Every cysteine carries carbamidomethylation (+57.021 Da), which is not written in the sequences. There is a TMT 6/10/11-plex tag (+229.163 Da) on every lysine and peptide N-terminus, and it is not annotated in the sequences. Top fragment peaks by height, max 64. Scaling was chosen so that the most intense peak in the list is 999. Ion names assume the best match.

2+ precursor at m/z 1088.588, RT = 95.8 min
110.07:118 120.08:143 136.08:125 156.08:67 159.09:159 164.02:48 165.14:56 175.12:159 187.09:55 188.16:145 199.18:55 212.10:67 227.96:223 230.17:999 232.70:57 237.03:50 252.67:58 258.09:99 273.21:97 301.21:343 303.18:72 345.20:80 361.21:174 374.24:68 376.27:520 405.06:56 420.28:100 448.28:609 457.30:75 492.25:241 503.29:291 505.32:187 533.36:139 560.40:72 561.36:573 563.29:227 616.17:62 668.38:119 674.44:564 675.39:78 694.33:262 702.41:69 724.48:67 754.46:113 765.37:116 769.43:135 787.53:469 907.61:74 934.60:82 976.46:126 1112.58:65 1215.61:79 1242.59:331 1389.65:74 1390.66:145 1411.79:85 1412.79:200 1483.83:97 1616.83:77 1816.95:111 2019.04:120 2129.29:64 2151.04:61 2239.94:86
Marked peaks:
  120.08 immonium F
  136.08 immonium Y
  230.17 tag ion
  258.09 int(PC)
  273.21 a1+
  301.21 b1+
  374.24 int(FIL)
  376.27 y1+
  420.28 a2+
  448.28 b2+
  505.32 y2+
  533.36 a3+
  561.36 b3+
  668.38 y3+
  674.44 b4+
  769.43 y4+
  787.53 b5+
  934.60 b6+
  1242.59 y8+
  1389.65 y9+
Rank 1: AFILLFPCSETYEK [99%]
PTMs: only the fixed ones | Monoisotopic mass: 2175.1692 Da | Bonds covered: 10 of 13 | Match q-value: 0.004 | Source protein: Ubiquitin carboxyl-terminal hydrolase (Uch, P35122)

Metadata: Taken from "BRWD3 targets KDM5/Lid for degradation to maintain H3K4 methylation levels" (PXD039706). The sample was taken from Drosophila melanogaster. Recorded for this sample: material: embryos; time: 18-24 h after egg laying; extract: anti-HA immunoprecipitation; mixed conditions: BRWD3-HA IP and Oregon-R control IP, 3 replicates each. Proteins were proteolysed with trypsin. Data were collected with HCD fragmentation on Orbitrap Fusion.